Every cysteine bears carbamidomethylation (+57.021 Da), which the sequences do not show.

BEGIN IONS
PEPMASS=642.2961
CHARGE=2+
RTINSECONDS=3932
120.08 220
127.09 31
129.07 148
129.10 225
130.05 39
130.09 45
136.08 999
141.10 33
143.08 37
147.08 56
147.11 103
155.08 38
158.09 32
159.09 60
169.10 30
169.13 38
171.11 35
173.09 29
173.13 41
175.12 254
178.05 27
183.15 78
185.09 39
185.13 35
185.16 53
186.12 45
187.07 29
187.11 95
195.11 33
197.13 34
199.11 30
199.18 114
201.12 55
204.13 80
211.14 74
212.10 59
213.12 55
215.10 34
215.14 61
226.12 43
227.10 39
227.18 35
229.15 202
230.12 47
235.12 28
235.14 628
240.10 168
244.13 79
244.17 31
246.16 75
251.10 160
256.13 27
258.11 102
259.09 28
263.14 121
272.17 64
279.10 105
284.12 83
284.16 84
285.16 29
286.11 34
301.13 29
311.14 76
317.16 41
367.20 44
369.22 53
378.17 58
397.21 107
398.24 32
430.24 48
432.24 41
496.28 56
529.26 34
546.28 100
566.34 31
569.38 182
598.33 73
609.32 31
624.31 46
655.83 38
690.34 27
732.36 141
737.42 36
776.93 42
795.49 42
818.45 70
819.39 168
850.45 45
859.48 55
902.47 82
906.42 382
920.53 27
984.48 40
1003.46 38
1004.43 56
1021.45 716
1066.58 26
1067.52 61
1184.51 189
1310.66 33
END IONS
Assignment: VYDSSWNWAR
Estimated probability: 99%
Lower-ranked matches: n/a
Modified residues: none; Calculated mass: 1282.5731 Da; Precursor error: +3.6 ppm; Explained intensity: 48%; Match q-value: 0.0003; Measured neutral mass: 1282.578 Da
Peak annotations:
| m/z | ion |
|---|---|
| 175.12 | y(1) |
| 246.16 | y(2) |
| 432.24 | y(3) |
| 546.28 | y(4) |
| 732.36 | y(5) |
| 819.39 | y(6) |
| 906.42 | y(7) |
| 1021.45 | y(8) |
| 1184.51 | y(9) |
| 263.14 | b(2) |
| 378.17 | b(3) |
| 158.09 | y(1)-NH3 |
| 529.26 | y(4)-NH3 |
| 1004.43 | y(8)-NH3 |
| 235.14 | a(2) |
| 251.10 | YD-CO internal |
| 279.10 | YD internal |
| 301.13 | WN internal |
| 136.08 | imm Y |
| 159.09 | imm W |

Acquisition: The analysed material came from Sporothrix sp. EVs lyophilized, bead-lysed in 8 M urea, reduced (DTT), alkylated (iodoacetamide), trypsin-digested, stage-tip desalted; nanoLC C18 90-min gradient on Orbitrap Exploris 480, DDA with HCD. Proteolysis was carried out with trypsin. Run on Orbitrap Exploris 480, fragmented with HCD.